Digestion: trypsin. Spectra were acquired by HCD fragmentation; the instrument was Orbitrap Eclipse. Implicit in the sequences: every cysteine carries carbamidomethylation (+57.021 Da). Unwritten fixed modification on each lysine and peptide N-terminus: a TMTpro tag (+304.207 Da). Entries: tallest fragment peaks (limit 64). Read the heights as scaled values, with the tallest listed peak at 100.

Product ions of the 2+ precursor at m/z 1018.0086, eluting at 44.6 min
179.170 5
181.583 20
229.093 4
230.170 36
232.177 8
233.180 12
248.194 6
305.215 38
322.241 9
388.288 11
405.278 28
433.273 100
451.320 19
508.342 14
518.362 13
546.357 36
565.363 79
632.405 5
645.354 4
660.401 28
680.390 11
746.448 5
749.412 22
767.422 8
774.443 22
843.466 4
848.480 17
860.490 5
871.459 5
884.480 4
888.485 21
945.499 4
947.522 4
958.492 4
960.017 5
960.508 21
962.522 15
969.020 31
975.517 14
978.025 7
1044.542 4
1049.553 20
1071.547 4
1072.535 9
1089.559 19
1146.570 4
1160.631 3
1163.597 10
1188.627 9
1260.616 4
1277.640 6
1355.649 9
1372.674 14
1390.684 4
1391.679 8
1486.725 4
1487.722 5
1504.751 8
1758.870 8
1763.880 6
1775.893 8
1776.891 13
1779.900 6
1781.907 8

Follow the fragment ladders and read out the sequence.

Neutral mass 2034.003 Da (precursor m/z 1018.0086, 2+).

y fragments, read from the C-terminus, starting with one water and one proton (19.018):
y1 451.320: +432.302 = K(+304.21)
y2 508.342: +57.022 = G
y3 565.363: +57.021 = G
y4 680.390: +115.027 = D
Last y -> MH+ (whole peptide): 1354.62 = a gap of unknown composition

b ions read from the N-terminal end; the starting point is a proton (1.007):
b1 433.273: +432.266 = Q with the terminal +304.21
b2 546.357: +113.084 = L/I
b3 660.401: +114.044 = N
b4 774.443: +114.042 = N
b5 888.485: +114.042 = N
b6 975.517: +87.032 = S
b7 1089.559: +114.042 = N
b8 1188.627: +99.068 = V

From b 1188.627, y 680.390 and the neutral mass: 167.00 = S(+79.97)

The matching peptide is QLNNNSNVS(ph)DGGK; 2034.003 Da is its calculated mass. Note that the steps do not separate L from I.

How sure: firm
Fragment ions:
451.320,y_1 +K
508.342,y_2 +G
565.363,y_3 +G
680.390,y_4 +D
433.273,b_1 +Q
546.357,b_2 +L
660.401,b_3 +N
774.443,b_4 +N
888.485,b_5 +N
975.517,b_6 +S
1089.559,b_7 +N
1188.627,b_8 +V
749.412,y_5-H3PO4
848.480,y_6-H3PO4
962.522,y_7-H3PO4
1049.553,y_8-H3PO4
1163.597,y_9-H3PO4
1277.640,y_10-H3PO4
1391.679,y_11-H3PO4
871.459,b_5-NH3
958.492,b_6-NH3
1071.547,b_7-H2O
1072.535,b_7-NH3
1372.674,b_10-H3PO4
1486.725,b_12-H3PO4
405.278,a_1
518.362,a_2
632.405,a_3
746.448,a_4
860.490,a_5
947.522,a_6
1160.631,a_8
969.020,p-H3PO4++
229.093,int NN
305.215,cleaved tag
1487.722,b_12-H3PO4 isotope